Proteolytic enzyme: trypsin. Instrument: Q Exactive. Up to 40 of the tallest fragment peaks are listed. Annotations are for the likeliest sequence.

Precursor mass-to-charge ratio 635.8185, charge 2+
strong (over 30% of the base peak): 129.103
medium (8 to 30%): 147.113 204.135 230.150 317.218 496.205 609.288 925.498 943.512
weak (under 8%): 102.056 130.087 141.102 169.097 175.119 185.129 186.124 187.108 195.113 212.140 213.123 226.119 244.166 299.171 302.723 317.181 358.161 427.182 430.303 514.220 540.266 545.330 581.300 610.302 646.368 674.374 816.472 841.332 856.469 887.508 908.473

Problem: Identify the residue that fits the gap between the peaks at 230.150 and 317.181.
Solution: Subtraction gives 87.031, which matches the residue mass of serine (S) (87.032).

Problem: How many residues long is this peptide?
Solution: Its length is 11 residues.

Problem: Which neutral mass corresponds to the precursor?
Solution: By the relation M = (m/z − 1.00728) × 2, M is 1269.622 Da.

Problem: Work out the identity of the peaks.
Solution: {"y1+ +K": 147.113, "y2+ +G": 204.135, "y3+ +L": 317.218, "y4+ +I": 430.303, "y5+ +D": 545.330, "y6+ +E": 674.374, "b2+ +TK": 230.150, "b3+ +S": 317.181, "b7+": 841.332, "y1-H2O+": 129.103, "y1-NH3+": 130.087, "y2-H2O+": 186.124, "y2-NH3+": 187.108, "y8-H3PO4+": 856.469, "y9-H3PO4+": 943.512, "b2-H2O+": 212.140, "b2-NH3+": 213.123, "b3-H2O+": 299.171, "internal-LED": 358.161, "E immonium": 102.056}

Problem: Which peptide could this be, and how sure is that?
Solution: TKSS(+79.97)LEDILGK
Assignment confidence: 0.95
Alternative assignments: n/a

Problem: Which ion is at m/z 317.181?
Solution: The ion observed at m/z 317.181 is b3+. It represents the first 3 residues (TKS), charge 1+.

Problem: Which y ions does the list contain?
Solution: y1, y2, y3, y4, y5 and y6.

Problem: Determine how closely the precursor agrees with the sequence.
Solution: Against the calculated m/z of 635.8182, the error is +0.5 ppm.